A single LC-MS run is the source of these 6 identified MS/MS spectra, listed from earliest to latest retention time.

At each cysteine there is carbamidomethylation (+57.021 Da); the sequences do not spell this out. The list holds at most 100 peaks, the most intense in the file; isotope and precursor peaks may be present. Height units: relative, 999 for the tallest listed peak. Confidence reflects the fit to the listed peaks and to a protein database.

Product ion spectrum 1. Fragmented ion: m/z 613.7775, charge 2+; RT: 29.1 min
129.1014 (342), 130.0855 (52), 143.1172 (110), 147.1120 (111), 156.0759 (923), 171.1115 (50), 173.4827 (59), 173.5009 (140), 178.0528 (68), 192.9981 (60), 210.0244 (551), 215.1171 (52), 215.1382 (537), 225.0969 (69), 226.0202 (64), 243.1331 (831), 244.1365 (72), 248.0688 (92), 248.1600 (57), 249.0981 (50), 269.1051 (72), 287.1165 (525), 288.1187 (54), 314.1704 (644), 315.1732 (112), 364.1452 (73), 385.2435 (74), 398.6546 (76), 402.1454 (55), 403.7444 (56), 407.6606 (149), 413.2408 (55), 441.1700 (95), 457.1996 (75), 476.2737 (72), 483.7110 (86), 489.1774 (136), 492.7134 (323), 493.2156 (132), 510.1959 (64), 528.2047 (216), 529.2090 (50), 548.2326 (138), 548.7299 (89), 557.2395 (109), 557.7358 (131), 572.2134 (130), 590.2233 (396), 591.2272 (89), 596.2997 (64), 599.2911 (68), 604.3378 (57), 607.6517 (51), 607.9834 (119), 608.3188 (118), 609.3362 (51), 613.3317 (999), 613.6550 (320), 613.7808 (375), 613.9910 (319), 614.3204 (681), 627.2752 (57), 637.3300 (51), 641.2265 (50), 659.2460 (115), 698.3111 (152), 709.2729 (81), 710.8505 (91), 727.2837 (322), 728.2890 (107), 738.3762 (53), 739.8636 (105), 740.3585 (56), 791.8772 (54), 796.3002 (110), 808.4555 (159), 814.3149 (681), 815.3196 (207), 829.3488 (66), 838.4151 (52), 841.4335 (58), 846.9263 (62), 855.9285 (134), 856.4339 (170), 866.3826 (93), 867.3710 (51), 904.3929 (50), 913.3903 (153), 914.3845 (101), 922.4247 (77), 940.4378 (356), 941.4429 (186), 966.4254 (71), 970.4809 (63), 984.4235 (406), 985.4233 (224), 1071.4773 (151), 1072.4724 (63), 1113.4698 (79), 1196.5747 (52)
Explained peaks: y1 +H at 156.0759, y2 +M at 287.1165, y3 +D at 402.1454, y4 +S at 489.1774, y5 +T at 590.2233, y6 +H at 727.2837, y6²⁺ at 364.1452, y7 +S at 814.3149, y7²⁺ at 407.6606, y8 +V at 913.3903, y8²⁺ at 457.1996, y9 +A at 984.4235, y9²⁺ at 492.7134, y10 +E at 1113.4698, y10²⁺ at 557.2395, b2 +LE at 243.1331, b3 +A at 314.1704, b4 +V at 413.2408, b6 +SH at 637.3300, b7 +T at 738.3762, b9 +SD at 940.4378, b10 +M at 1071.4773, y2-H2O at 269.1051, y5-H2O at 572.2134, y6-H2O at 709.2729, y7-H2O at 796.3002, y7-H2O²⁺ at 398.6546, y9-H2O at 966.4254, y9-H2O²⁺ at 483.7110, y10-H2O²⁺ at 548.2326, b9-H2O at 922.4247, a2 at 215.1382, a4 at 385.2435, a6 at 609.3362, precursor²⁺ at 613.7808, internal-AV-CO at 143.1172, internal-AV at 171.1115, internal-SH at 225.0969, internal-HTSD at 441.1700, b2 isotope at 244.1365, y2 isotope at 288.1187, b3 isotope at 315.1732, y9²⁺ isotope at 493.2156, y10-H2O²⁺ isotope at 548.7299, y10²⁺ isotope at 557.7358, y5 isotope at 591.2272, y6 isotope at 728.2890, y7 isotope at 815.3196, b9 isotope at 941.4429, y9 isotope at 985.4233, b10 isotope at 1072.4724
Best candidate: LEAVSHTSDMH
Estimated probability: 99%
Modified residues: none

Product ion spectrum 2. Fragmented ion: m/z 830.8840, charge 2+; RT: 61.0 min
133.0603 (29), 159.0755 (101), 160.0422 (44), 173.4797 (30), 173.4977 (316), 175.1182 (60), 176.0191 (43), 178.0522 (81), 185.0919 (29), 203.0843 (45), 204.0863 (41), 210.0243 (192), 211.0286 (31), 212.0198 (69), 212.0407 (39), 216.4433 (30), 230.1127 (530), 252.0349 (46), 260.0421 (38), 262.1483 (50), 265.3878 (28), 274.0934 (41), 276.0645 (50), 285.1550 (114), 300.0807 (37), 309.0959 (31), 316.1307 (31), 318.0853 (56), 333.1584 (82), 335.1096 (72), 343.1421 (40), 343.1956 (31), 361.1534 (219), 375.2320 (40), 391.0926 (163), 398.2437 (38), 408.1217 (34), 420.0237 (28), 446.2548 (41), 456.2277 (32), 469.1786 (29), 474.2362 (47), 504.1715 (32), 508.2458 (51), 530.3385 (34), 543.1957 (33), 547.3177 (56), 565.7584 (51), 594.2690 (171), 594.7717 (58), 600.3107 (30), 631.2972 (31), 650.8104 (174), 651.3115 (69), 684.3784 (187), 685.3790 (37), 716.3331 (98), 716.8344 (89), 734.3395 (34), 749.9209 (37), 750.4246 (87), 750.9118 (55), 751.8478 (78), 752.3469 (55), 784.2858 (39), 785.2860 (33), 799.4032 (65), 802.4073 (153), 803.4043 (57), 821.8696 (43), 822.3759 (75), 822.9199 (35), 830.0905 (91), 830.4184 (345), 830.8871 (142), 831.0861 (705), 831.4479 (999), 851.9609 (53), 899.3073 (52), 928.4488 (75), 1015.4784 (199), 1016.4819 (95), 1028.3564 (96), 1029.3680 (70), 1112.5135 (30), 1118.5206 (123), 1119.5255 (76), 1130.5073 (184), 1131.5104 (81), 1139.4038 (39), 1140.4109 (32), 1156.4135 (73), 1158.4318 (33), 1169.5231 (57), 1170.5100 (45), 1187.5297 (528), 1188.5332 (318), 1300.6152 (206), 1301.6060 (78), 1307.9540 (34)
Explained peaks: y1 +R at 175.1182, y2 +S at 262.1483, y3 +L at 375.2320, y5 +TA at 547.3177, y6 +H at 684.3784, y7 +D at 799.4032, y8 +E at 928.4488, y9 +S at 1015.4784, y9²⁺ at 508.2458, y10 +N(deam) at 1130.5073, y10²⁺ at 565.7584, y11 +G at 1187.5297, y11²⁺ at 594.2690, y12 +L at 1300.6152, y12²⁺ at 650.8104, y13²⁺ +M at 716.3331, y14²⁺ +A at 751.8478, b2 +SA at 159.0755, b3 +A at 230.1127, b4 +M at 361.1534, b5 +L at 474.2362, y10-H2O at 1112.5135, y11-H2O at 1169.5231, y11-NH3 at 1170.5100, b4-H2O at 343.1421, b5-H2O at 456.2277, a4 at 333.1584, precursor-H2O²⁺ at 821.8696, precursor-NH3²⁺ at 822.3759, precursor²⁺ at 830.8871, internal-AM at 203.0843, y11²⁺ isotope at 594.7717, y12²⁺ isotope at 651.3115, y6 isotope at 685.3790, y13²⁺ isotope at 716.8344, y14²⁺ isotope at 752.3469, y9 isotope at 1016.4819, y10 isotope at 1131.5104, y11 isotope at 1188.5332
Best candidate: SAAMLGN(deam)SEDHTALSR
Estimated probability: 99%
Modified residues: deamidation on N7

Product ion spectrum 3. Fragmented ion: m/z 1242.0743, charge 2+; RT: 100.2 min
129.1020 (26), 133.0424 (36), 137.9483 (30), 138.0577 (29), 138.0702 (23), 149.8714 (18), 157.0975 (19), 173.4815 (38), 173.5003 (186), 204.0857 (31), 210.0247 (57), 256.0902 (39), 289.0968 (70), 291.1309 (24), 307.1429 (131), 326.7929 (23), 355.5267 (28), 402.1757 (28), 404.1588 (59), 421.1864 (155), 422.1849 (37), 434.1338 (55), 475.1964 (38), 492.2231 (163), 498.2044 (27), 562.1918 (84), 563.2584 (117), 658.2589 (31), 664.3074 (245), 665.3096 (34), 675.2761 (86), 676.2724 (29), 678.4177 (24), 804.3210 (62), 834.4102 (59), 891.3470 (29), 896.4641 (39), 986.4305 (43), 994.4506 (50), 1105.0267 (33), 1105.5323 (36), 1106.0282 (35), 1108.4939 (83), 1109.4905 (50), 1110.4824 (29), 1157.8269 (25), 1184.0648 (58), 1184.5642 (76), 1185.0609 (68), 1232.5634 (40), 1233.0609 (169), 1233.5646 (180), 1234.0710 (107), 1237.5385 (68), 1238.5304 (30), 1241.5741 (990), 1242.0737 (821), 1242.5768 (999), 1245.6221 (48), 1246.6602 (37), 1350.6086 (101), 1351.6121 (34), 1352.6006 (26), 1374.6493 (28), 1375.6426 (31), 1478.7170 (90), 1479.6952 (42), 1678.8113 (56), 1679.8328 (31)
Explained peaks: y2 +CK at 307.1429, y3 +N at 421.1864, y4 +A at 492.2231, y5 +A at 563.2584, y6 +T at 664.3074, y8 +GI at 834.4102, y9 +C at 994.4506, y10 +N at 1108.4939, y11 +E at 1237.5385, y12 +L at 1350.6086, y13 +K at 1478.7170, y15 +SL at 1678.8113, y19²⁺ at 1105.0267, y21²⁺ +SA at 1184.0648, b4 at 434.1338, b5 +Q at 562.1918, b6 +L at 675.2761, b7 +E at 804.3210, b8 +S at 891.3470, b11 +LKL at 1245.6221, b12 +E at 1374.6493, y1-H2O at 129.1020, y3-NH3 at 404.1588, y4-NH3 at 475.1964, b3-H2O at 256.0902, b6-NH3 at 658.2589, b9-H2O at 986.4305, precursor-H2O²⁺ at 1232.5634, precursor-NH3²⁺ at 1233.0609, precursor²⁺ at 1241.5741, internal-CQ at 289.0968, imm. C(cam) at 133.0424, y6 isotope at 665.3096, y19²⁺ isotope at 1105.5323, y19²⁺ 2nd isotope at 1106.0282, y10 isotope at 1109.4905, y21²⁺ isotope at 1184.5642, y21²⁺ 2nd isotope at 1185.0609, precursor-NH3²⁺ isotope at 1233.5646, precursor-NH3²⁺ 2nd isotope at 1234.0710, precursor²⁺ isotope at 1242.0737, precursor²⁺ 2nd isotope at 1242.5768, y12 isotope at 1351.6121, b12 isotope at 1375.6426
Best candidate: DSACQLESLKLENCGITAANCK with an M+1 precursor
Estimated probability: 99%
Modified residues: only the fixed ones

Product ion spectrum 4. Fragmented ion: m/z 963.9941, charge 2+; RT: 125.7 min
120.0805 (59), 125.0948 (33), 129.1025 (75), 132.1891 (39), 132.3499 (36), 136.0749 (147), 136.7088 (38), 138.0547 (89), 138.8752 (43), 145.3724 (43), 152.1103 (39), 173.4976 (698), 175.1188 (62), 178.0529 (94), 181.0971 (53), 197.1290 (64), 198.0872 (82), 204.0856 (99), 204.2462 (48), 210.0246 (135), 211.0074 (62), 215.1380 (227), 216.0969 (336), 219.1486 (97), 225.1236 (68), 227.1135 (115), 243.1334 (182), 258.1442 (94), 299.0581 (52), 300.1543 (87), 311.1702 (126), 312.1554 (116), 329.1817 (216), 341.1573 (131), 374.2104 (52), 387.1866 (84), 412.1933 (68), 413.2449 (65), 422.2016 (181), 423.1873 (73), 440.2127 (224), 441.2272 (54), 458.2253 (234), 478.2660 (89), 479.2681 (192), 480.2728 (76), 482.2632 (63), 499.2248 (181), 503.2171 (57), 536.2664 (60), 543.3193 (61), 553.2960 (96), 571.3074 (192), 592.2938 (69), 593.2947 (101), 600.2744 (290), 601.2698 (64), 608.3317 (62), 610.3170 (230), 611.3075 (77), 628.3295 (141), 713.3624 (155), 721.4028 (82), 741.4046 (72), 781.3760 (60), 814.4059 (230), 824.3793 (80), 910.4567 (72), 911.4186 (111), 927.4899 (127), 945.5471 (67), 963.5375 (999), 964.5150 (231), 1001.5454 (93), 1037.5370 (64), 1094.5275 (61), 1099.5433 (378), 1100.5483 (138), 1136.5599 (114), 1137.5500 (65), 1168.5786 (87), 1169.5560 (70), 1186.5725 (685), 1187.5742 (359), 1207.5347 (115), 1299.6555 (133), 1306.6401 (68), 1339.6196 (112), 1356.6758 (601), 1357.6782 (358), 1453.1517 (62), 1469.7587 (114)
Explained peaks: y2 +HA at 227.1135, y3 +N at 341.1573, y4 +A at 412.1933, y5 +S at 499.2248, y6 +T at 600.2744, y7 +L at 713.3624, y8 +T at 814.4059, y9 +I at 927.4899, y11 +GD at 1099.5433, y12 +S at 1186.5725, y13 +I at 1299.6555, y14 +G at 1356.6758, y15 +L at 1469.7587, b2 +EI at 243.1334, b4 +SQ at 458.2253, b5 +L at 571.3074, b6 +G at 628.3295, y9-NH3 at 910.4567, y12-NH3 at 1169.5560, b2-H2O at 225.1236, b3-H2O at 312.1554, b4-H2O at 440.2127, b5-H2O at 553.2960, b6-H2O at 610.3170, b6-NH3 at 611.3075, a2 at 215.1380, internal-SQ-H2O at 198.0872, internal-SQ at 216.0969, internal-GIS at 258.1442, internal-ISQ-H2O at 311.1702, internal-ISQ at 329.1817, internal-GDIT at 387.1866, y11 isotope at 1100.5483, y12 isotope at 1187.5742, y14 isotope at 1357.6782
Best candidate: EISQLGISGDITLTSANHA
Estimated probability: 99%
Modified residues: none

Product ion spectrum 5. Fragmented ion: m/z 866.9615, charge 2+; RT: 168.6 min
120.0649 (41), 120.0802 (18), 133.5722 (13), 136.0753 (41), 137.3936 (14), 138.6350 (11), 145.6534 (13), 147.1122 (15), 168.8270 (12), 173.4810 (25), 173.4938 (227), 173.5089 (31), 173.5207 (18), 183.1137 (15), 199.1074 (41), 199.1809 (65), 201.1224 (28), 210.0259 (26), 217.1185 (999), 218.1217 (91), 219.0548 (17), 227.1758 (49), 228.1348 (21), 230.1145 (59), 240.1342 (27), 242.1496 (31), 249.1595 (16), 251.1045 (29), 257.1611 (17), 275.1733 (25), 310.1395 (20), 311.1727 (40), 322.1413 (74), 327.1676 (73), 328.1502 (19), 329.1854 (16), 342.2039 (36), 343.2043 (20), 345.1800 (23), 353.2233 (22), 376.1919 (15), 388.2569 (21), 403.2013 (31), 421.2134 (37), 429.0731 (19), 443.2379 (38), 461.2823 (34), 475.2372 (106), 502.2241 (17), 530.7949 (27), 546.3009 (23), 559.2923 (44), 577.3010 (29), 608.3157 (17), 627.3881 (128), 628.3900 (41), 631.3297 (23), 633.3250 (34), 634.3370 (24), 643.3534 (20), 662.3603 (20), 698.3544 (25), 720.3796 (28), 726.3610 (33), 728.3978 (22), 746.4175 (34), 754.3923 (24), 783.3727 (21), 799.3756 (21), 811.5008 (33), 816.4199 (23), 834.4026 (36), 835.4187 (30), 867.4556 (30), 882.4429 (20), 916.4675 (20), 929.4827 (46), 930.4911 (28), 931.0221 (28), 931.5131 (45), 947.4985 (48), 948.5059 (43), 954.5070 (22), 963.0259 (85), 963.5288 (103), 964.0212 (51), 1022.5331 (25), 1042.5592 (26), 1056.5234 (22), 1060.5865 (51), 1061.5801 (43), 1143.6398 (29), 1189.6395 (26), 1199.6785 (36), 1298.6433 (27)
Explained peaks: y1 +T at 120.0649, y2 +P at 217.1185, y3 +Q at 345.1800, b2 +LL at 227.1758, b3 +D at 342.2039, b5 +FG at 546.3009, b6 +S at 633.3250, b7 +L at 746.4175, b9 +SN at 947.4985, b10 +L at 1060.5865, y2-H2O at 199.1074, y3-H2O at 327.1676, y3-NH3 at 328.1502, b7-H2O at 728.3978, b9-H2O at 929.4827, b10-H2O at 1042.5592, a2 at 199.1809, internal-NL at 228.1348, internal-TQ at 230.1145, internal-LQ at 242.1496, internal-QVT-H2O at 311.1727, internal-QVT at 329.1854, internal-LDF at 376.1919, imm. F at 120.0802, y2 isotope at 218.1217, b9-H2O isotope at 930.4911, b9 isotope at 948.5059
Best candidate: LLDFGSLSNLQVTQPT
Estimated probability: 99%
Modified residues: none

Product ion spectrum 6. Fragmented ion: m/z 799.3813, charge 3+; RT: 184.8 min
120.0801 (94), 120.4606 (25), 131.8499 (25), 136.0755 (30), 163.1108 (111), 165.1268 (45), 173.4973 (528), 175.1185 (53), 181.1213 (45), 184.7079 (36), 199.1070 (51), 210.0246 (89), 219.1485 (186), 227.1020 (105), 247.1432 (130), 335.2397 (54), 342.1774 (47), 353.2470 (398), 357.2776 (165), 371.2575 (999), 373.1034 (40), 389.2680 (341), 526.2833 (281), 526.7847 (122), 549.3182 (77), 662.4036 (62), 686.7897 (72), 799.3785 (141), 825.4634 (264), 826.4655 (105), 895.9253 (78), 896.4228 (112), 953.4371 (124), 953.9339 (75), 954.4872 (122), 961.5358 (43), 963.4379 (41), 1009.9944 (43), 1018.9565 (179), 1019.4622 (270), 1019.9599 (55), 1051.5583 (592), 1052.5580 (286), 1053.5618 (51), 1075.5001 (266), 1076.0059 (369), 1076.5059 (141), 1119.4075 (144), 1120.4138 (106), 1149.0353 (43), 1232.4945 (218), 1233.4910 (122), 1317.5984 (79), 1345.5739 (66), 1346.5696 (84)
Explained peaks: y1 +R at 175.1185, y4 +NFI at 549.3182, y5 +L at 662.4036, y6 +Y at 825.4634, y8 +PE at 1051.5583, y8²⁺ at 526.2833, y14²⁺ at 895.9253, y15²⁺ +D at 953.4371, y16²⁺ +M at 1018.9565, y17²⁺ +I at 1075.5001, y18²⁺ +F at 1149.0353, b2 +VF at 247.1432, b9 at 1119.4075, b10 +L at 1232.4945, b11 +I at 1345.5739, a2 at 219.1485, precursor³⁺ at 799.3785, internal-PE-CO at 199.1070, internal-PE at 227.1020, imm. F at 120.0801, imm. Y at 136.0755, y8²⁺ isotope at 526.7847, y6 isotope at 826.4655, y14²⁺ isotope at 896.4228, y15²⁺ isotope at 953.9339, y16²⁺ isotope at 1019.4622, y16²⁺ 2nd isotope at 1019.9599, y8 isotope at 1052.5580, y8 2nd isotope at 1053.5618, y17²⁺ isotope at 1076.0059, y17²⁺ 2nd isotope at 1076.5059, b9 isotope at 1120.4138, b10 isotope at 1233.4910, b11 isotope at 1346.5696
Best candidate: VFIMDSCDELIPEYLNFIR with a sodium ion in place of a proton (+21.982 Da) (unlocalised)
Estimated probability: 90%

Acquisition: The sample originates from Mus musculus. Protease used: trypsin. The mass spectrometer used was Orbitrap Fusion Lumos, with HCD as the fragmentation method.